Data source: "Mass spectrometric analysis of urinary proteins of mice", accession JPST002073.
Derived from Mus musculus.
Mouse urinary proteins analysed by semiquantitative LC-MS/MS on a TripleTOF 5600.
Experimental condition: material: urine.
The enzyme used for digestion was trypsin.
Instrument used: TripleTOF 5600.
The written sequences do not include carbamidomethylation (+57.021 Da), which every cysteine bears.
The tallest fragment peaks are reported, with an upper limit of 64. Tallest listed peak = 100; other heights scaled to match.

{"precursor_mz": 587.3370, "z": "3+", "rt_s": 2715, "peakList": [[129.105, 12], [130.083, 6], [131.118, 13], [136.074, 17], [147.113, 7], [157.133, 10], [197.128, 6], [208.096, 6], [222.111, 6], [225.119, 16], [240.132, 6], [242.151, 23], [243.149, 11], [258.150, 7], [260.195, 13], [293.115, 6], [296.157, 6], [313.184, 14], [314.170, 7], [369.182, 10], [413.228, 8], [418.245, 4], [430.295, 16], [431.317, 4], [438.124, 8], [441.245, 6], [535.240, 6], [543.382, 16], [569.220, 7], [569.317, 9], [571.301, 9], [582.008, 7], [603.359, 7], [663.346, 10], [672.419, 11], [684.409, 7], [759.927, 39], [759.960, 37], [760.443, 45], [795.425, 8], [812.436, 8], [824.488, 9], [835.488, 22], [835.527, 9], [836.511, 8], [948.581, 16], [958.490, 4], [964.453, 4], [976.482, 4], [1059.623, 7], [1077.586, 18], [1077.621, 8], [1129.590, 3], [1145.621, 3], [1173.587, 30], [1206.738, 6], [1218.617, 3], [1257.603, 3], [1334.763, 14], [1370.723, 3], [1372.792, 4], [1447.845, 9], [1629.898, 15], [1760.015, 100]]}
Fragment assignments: y1 147.113; y2 260.195; y4 430.295; y5 543.382; y6 672.419; y7 835.488; y7 2+ 418.245; y8 948.581; y9 1077.621; y10 2+ 603.359; y11 1334.763; y12 1447.845; y13 2+ 759.927; b2 242.151; b3 313.184; b7 812.436; y1-NH3 130.083; y9-H2O 1059.623; y14-NH3 1629.898; b2-NH3 225.119; b3-NH3 296.157; b7-NH3 795.425; b12-NH3 1370.723; precursor 1760.015; AIE internal 314.170; ELYE internal 535.240; imm Y 136.074
Ranking:
1) LQAIEKELYELGLLK 0.99
Modifications: none | Molecular formula: C82H138N18O24 | Error: -13.6 ppm | Explained intensity: 54% | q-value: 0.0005 | Protein: Glutaminyl-peptide cyclotransferase (Qpct, Q9CYK2) | Precursor neutral mass: 1758.989 Da